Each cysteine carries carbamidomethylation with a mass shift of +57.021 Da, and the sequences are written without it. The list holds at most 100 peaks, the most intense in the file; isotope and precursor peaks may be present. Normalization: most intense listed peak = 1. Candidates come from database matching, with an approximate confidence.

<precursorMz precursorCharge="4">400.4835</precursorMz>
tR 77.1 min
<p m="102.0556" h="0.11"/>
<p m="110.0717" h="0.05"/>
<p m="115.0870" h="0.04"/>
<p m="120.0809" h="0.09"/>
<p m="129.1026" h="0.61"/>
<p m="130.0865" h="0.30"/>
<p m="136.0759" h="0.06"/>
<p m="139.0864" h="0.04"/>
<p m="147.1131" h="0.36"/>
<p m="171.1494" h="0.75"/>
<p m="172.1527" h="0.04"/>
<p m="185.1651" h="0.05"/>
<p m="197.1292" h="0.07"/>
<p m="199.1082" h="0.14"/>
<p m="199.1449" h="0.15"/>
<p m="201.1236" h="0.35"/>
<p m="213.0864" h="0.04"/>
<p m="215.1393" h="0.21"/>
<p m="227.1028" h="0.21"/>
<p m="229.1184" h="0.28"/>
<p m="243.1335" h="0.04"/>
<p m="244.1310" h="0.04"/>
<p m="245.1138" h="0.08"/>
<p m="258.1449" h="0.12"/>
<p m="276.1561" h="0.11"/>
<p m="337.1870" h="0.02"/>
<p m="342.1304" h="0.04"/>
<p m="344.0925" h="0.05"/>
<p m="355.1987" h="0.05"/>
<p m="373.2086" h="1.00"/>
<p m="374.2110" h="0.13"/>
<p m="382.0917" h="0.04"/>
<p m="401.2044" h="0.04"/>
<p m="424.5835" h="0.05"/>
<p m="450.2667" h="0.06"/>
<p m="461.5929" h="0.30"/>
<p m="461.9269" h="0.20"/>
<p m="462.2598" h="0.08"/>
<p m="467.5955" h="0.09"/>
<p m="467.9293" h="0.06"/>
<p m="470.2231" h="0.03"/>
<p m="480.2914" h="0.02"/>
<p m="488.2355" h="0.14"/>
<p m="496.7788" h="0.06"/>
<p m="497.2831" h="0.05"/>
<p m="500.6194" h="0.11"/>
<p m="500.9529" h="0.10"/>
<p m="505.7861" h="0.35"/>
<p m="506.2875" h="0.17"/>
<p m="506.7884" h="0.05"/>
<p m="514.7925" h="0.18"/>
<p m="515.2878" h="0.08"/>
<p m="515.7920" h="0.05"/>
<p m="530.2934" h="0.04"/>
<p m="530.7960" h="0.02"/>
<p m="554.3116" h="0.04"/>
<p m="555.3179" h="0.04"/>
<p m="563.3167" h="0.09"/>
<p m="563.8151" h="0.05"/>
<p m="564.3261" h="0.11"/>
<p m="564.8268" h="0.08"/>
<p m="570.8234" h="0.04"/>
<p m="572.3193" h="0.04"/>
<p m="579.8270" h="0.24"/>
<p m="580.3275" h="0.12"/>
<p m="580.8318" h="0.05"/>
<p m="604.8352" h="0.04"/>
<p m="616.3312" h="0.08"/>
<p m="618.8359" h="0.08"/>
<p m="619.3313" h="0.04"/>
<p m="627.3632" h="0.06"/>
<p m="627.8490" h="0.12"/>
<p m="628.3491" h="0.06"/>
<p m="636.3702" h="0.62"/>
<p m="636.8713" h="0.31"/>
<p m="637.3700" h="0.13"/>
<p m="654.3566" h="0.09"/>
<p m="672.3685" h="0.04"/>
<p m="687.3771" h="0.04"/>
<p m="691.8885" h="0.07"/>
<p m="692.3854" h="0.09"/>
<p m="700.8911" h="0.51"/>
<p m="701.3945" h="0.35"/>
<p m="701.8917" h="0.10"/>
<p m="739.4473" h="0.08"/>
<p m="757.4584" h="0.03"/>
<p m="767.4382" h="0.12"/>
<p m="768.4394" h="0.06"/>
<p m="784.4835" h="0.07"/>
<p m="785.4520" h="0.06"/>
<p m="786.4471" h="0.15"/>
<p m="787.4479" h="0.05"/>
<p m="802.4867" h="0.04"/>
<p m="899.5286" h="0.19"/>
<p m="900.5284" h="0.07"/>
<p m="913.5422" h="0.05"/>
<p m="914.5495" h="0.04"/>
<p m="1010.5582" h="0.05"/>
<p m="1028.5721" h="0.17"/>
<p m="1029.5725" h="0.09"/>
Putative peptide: VVEIVRSSLKDPEK
Estimated probability: 99%
PTMs: none
Precursor mass error: +0.6 ppm
Matched intensity: 65%
Protein: D-beta-hydroxybutyrate dehydrogenase, mitochondrial (BDH1, Q02338)
Order not shown by the fragments: R6-L9
What each peak is: 102.06 -> immonium E, 129.10 -> y1-H2O, 130.09 -> y1-NH3, 147.11 -> y1, 171.15 -> a2, 172.15 -> a2 isotope, 199.11 -> internal PE-CO, 199.14 -> b2, 201.12 -> internal SL, 213.09 -> internal DP, 215.14 -> internal EI-CO, 227.10 -> internal PE, 229.12 -> internal VE, 243.13 -> internal EI, 244.13 -> internal KD, 258.14 -> y2-H2O, 276.16 -> y2, 342.13 -> internal DPE, 355.20 -> y3-H2O, 373.21 -> y3, 374.21 -> y3 isotope, 424.58 -> y11 3+, 467.60 -> y12 3+, 467.93 -> y12 3+ isotope, 470.22 -> y4-H2O, 488.24 -> y4, 500.62 -> y13 3+, 500.95 -> y13 3+ isotope, 530.29 -> y9 2+, 530.80 -> y9 2+ isotope, 570.82 -> y10-H2O 2+, 579.83 -> y10 2+, 580.33 -> y10 2+ isotope, 580.83 -> y10 2+ 2nd isotope, 616.33 -> y5, 627.36 -> y11-H2O 2+, 636.37 -> y11 2+, 636.87 -> y11 2+ isotope, 637.37 -> y11 2+ 2nd isotope, 691.89 -> y12-H2O 2+, 692.39 -> y12-H2O 2+ isotope, 700.89 -> y12 2+, 701.39 -> y12 2+ isotope, 701.89 -> y12 2+ 2nd isotope

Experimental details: The material is from Homo sapiens. Sample details: method: Q Exactive, LC-MS/MS. Peptides were produced with trypsin as the protease. Ions fragmented via HCD.